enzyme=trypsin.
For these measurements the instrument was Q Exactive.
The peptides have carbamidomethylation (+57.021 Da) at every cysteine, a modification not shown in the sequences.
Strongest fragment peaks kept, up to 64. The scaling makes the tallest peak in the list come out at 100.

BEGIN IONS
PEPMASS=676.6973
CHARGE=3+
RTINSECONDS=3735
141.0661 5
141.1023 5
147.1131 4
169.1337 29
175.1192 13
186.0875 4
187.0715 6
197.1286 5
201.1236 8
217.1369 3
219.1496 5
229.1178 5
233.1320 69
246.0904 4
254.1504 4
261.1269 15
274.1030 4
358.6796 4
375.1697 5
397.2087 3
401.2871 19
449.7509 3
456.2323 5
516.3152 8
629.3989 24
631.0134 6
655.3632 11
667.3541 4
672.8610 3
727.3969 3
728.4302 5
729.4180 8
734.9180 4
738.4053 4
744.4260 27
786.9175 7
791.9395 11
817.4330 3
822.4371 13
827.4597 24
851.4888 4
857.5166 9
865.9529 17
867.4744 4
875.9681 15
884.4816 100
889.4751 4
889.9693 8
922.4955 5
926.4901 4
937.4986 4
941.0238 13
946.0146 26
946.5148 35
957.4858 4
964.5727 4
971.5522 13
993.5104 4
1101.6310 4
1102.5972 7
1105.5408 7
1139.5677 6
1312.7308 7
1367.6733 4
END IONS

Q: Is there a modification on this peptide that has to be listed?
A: Yes. The peptide carries the following: oxidation on M1.

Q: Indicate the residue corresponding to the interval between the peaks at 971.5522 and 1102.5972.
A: The separation is 131.0450, consistent with methionine (M) at residue mass 131.0405.

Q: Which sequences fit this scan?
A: M[Oxidation]INANRPIMNLDLDLLR
Estimated confidence: 99%

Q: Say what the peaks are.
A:
175.12 → y1
186.09 → internal NA
197.13 → b2-64
201.12 → internal LD-28
229.12 → internal LD
233.13 → a2
246.09 → internal MN
261.13 → b2
358.68 → b6^2+
375.17 → b3
401.29 → y3
456.23 → internal NANR
516.32 → y4
629.40 → y5
655.36 → parent-64^3+
727.40 → y6-17
734.92 → y12^2+
744.43 → y6
791.94 → y13^2+
827.46 → y14^2+
857.52 → y7
875.97 → y15-17^2+
884.48 → y15^2+
926.49 → b8
941.02 → y16^2+
971.55 → y8
1102.60 → y9
1312.73 → y11
Another precursor seems to contribute: ADLSADINEHLIVELYSK/3 at m/z 677.35, with y1 147.11, b2 187.07, y3 397.21, y6 738.41, y7 851.49, y8 964.57, y9 1101.63